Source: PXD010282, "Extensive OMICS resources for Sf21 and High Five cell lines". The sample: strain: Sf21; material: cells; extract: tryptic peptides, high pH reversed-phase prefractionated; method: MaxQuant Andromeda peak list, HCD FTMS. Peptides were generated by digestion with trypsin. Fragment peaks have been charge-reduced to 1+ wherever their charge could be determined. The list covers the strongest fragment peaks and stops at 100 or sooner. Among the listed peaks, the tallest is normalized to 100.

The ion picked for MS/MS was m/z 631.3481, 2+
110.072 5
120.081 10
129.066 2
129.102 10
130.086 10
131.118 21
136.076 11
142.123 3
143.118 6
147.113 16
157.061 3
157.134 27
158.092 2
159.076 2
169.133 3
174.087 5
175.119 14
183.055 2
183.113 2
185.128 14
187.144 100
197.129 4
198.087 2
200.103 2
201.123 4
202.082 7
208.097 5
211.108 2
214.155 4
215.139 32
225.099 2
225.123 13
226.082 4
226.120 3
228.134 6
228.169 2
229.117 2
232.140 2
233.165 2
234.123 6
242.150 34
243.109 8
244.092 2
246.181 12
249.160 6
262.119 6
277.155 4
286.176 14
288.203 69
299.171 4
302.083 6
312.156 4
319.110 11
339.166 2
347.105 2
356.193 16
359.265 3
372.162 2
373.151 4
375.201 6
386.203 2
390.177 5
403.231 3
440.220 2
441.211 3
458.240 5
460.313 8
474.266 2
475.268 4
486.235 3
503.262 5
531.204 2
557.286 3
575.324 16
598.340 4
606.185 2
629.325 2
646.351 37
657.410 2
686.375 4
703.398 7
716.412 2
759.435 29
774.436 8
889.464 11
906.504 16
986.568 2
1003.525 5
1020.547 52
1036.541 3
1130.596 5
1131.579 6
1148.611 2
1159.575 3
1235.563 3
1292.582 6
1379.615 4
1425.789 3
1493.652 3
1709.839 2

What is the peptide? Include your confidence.
IQNFIATADLR
Estimated confidence: 0.99

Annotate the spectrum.
175.119 = y1 +R; 288.203 = y2 +L; 403.231 = y3 +D; 474.266 = y4 +A; 646.351 = y6 +AT; 759.435 = y7 +I; 906.504 = y8 +F; 1020.547 = y9 +N; 1148.611 = y10 +Q; 242.150 = b2 +IQ; 356.193 = b3 +N; 503.262 = b4 +F; 158.092 = y1-17; 386.203 = y3-17; 629.325 = y6-17; 1003.525 = y9-17; 1130.596 = y10-18; 1131.579 = y10-17; 225.123 = b2-17; 339.166 = b3-17; 486.235 = b4-17; 598.340 = b5-18; 214.155 = a2; 475.268 = a4; 157.134 = internal-IA-28; 185.128 = internal-IA; 201.123 = internal-DL-28; 229.117 = internal-DL; 234.123 = internal-NF-28; 243.109 = internal-QN; 262.119 = internal-NF; 286.176 = internal-IAT; 375.201 = internal-NFI; 390.177 = internal-QNF; 120.081 = imm(F)

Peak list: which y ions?
y1, y2, y3, y4, y6, y7, y8, y9 and y10.

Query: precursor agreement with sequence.
Theoretical m/z = 631.3486, thus error = -0.8 ppm.